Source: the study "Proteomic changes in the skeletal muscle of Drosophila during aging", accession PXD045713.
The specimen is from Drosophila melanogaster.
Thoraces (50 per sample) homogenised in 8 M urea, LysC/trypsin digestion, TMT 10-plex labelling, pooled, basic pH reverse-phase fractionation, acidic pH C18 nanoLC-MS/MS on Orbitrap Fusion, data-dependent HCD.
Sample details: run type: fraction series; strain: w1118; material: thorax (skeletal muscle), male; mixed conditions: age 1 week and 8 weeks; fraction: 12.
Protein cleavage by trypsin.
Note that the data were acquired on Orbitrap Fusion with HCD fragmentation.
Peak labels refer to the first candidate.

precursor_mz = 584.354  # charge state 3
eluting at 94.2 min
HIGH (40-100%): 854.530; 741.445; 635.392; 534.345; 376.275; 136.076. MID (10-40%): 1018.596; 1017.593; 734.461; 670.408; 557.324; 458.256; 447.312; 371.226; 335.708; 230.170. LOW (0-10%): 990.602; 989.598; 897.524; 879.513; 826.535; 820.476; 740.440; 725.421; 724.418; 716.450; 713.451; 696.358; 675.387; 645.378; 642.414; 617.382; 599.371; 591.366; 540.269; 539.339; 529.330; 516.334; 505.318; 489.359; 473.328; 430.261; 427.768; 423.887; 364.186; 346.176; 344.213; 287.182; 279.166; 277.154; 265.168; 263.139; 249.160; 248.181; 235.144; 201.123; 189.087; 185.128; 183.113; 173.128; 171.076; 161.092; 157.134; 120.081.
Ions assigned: imm(Y) (136.076); internal-LA-CO (157.134); internal-TS-CO (161.092); internal-TS-H2O (171.076); internal-VT-CO (173.128); internal-VT-H2O (183.113); internal-LA (185.128); internal-TS (189.087); internal-VT (201.123); whole tag (230.170); internal-YV-CO (235.144); internal-LY-CO (249.160); internal-YV (263.139); internal-LY (277.154); b1 (344.213); internal-YVT-H2O (346.176); internal-YVT (364.186); y1 (376.275); a2 (430.261); y2 (447.312); b2 (458.256); y3-H2O (516.334); a3 (529.330); y3 (534.345); b3 (557.324); y4-H2O (617.382); y4 (635.392); a4 (642.414); b4 (670.408); a5 (713.451); y5-H2O (716.450); b5-NH3 (724.418); y5 (734.461); b5 (741.445); a6 (826.535); b6 (854.530); y6-H2O (879.513); y6 (897.524); a7 (989.598); a7 isotope (990.602); b7 (1017.593); b7 isotope (1018.596)
Leading candidate: (tmt)-NNVLALYVTSAK(tmt) (prob. 0.99)
Formula: C74[13C]8H137N17[15N]2O22 | Intensity explained: 90% | Observed mass: 1750.040 Da | Order not fixed by the main ion series: none